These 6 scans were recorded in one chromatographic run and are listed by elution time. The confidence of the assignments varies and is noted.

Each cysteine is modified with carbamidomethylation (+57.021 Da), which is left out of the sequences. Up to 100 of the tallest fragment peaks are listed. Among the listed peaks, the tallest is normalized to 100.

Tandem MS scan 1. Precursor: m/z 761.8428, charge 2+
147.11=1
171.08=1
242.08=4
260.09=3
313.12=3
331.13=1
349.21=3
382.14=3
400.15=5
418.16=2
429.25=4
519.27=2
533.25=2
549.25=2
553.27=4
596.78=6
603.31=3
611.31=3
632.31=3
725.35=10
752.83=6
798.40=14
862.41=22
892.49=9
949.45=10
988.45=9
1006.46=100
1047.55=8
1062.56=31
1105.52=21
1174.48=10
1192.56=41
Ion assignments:
147.11  y1 +K
349.21  y3 +TT
611.31  y5 +FD
725.35  y6 +N
862.41  y7 +H
949.45  y8 +S
1006.46  y9 +G
1105.52  y10 +V
553.27  y10++
1192.56  y11 +S
596.78  y11++
632.31  y12++ +A
260.09  b3 +DGS
331.13  b4 +A
418.16  b5 +S
1174.48  b12
988.45  y9-H2O
242.08  b3-H2O
313.12  b4-H2O
400.15  b5-H2O
752.83  p-H2O++
First choice: DGSASVGSHNFDTTK
Probability: 99%
Mass error: +1.0 ppm | From protein: Collagen alpha-1(VI) chain (COL6A1, P12109) | Termini: one end was not made by the enzyme

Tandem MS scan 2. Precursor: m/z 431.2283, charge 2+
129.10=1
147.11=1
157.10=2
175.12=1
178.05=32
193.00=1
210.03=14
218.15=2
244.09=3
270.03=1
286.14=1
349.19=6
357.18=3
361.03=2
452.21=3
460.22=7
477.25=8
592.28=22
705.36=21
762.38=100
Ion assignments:
147.11  y1 +K
218.15  y2 +A
349.19  y3 +M
477.25  y4 +Q
592.28  y5 +D
705.36  y6 +L
762.38  y7 +G
157.10  b2 +VG
460.22  y4-NH3
129.10  a2
244.09  internal-DQ
286.14  internal-GLD
357.18  internal-LDQ
First choice: VGLDQMAK
Probability: 99%
Mass error: -0.6 ppm | From protein: Myosin-11 (MYH11, P35749) | Termini: one end was not made by the enzyme

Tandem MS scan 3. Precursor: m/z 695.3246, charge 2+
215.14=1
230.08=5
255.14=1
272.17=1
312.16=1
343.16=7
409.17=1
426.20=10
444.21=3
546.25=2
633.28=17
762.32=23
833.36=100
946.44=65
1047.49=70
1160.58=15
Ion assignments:
272.17  y2 +PR
546.25  y4 +NC
633.28  y5 +S
762.32  y6 +E
833.36  y7 +A
946.44  y8 +I
1047.49  y9 +T
1160.58  y10 +L
230.08  b2 +ND
343.16  b3 +L
444.21  b4 +T
255.14  y2-NH3
426.20  b4-H2O
215.14  internal-LT
First choice: NDLTIAESNCPR
Probability: 99%
Mass error: -0.6 ppm | From protein: Collagen alpha-3(VI) chain (COL6A3, P12111) | Termini: one end was not made by the enzyme

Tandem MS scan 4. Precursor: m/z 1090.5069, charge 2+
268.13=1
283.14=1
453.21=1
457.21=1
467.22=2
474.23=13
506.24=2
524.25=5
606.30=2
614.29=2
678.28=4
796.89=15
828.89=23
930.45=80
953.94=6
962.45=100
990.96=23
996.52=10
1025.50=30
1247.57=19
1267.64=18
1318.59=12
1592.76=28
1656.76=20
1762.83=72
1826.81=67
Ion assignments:
474.23  y4
678.28  y6 +GM(ox)
1247.57  y12
1318.59  y13 +A
1656.76  y17
828.89  y17++
1826.81  y19 +P(ox)G
962.45  y20++ +P
990.96  y21++ +G
467.22  b6
524.25  b7 +G
457.21  y4-NH3
614.29  y6-CH4SO
1025.50  y10-CH4SO
1592.76  y17-CH4SO
796.89  y17-CH4SO++
1762.83  y19-CH4SO
930.45  y20-CH4SO++
953.94  y20-NH3++
506.24  b7-H2O
268.13  internal-GPP(ox)
First choice: GAAGPP(ox)GPP(ox)GAAGTP(ox)GLQGM(ox)P(ox)GER
Probability: 35%
Other contenders: other (65%)

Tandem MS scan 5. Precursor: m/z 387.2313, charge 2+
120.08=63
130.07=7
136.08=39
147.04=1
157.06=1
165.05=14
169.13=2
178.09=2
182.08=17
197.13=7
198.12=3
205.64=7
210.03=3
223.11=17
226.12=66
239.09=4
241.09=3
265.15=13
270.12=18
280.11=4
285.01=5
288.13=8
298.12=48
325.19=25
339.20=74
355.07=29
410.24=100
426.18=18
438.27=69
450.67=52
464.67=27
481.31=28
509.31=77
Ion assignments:
265.15  y2 +FV
197.13  b2 +VP
325.19  b3 +Q
438.27  b4 +I
509.31  b5 +A
169.13  a2
481.31  a5
339.20  internal-PQI
410.24  internal-PQIA
120.08  Imm-F
First choice: VPQIAFV
Probability: 80%
Other contenders: other (20%)

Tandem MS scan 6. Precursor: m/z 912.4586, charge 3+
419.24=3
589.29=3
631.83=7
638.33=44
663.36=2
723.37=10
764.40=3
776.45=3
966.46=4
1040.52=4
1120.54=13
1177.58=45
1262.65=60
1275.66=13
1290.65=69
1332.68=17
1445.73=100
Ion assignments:
419.24  y3 +PFR
663.36  y5 +ML
776.45  y6 +L
1275.66  y11
638.33  y11++
1332.68  y12 +G
1445.73  y13 +P(ox)
723.37  y13++
764.40  b8
1120.54  b12
1290.65  b14 +GL
1262.65  a14
First choice: GPP(ox)GRP(ox)GLP(ox)GADGLP(ox)GPPGTM(ox)LMLPFR
Probability: 25%
Other contenders: GP(ox)P(ox)GRPGLP(ox)GADGLP(ox)GPP(ox)GTMLMLPFR (10%); other (65%)

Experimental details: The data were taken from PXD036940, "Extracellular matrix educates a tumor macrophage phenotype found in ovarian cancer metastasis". Sample from Homo sapiens. The study asks whether the tumor extracellular matrix directly educates tumor-associated macrophage phenotypes in ovarian cancer omental metastasis. Patient metastatic tissues were decellularized, and their ECM composition was profiled by ECM-focused proteomics; these profiles were grouped into ECM composition groups and related to disease score and immune cell counts. Monocytes were then cultured on the decellularized tissues. For digestion, trypsin was used. The peptides were measured on Q Exactive.